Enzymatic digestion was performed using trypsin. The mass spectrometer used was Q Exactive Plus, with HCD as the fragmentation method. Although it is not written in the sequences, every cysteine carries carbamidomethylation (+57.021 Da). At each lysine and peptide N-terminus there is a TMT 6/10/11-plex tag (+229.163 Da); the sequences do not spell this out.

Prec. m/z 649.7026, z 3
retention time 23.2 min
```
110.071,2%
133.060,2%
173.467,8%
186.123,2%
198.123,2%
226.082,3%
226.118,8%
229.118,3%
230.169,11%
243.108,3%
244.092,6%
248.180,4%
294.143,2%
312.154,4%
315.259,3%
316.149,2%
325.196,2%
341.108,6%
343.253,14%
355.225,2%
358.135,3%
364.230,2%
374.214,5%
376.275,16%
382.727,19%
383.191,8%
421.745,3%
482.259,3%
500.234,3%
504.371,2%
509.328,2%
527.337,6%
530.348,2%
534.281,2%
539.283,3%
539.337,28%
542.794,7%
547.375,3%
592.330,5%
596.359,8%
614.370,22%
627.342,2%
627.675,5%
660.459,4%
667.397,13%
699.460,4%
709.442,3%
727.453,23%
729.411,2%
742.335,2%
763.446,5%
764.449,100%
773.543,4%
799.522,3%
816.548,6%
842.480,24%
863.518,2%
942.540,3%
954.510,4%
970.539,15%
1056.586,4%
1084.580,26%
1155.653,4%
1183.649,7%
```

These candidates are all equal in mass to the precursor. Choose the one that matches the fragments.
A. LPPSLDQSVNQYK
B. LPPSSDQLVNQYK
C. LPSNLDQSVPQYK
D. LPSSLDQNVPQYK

Best fit: D
For the b and y ions, the match counts are 4 for A, 5 for B, 10 for C and 14 for D.

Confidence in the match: 99%
Labelled peaks: 198.123 = int. PQ-28; 226.118 = int. PQ; 229.118 = int. LD; 230.169 = tag ion; 243.108 = int. QN; 244.092 = int. DQ; 315.259 = a1; 316.149 = int. SLD; 343.253 = b1; 358.135 = int. DQN; 374.214 = y4-17^2; 376.275 = y1; 382.727 = y4^2; 500.234 = int. PSSLD; 509.328 = b3-18; 527.337 = b3; 539.337 = y2; 596.359 = b4-18; 614.370 = b4; 667.397 = y3; 699.460 = a5; 709.442 = b5-18; 727.453 = b5; 764.449 = y4; 842.480 = b6; 863.518 = y5; 942.540 = a7; 970.539 = b7; 1056.586 = a8; 1084.580 = b8; 1155.653 = a9; 1183.649 = b9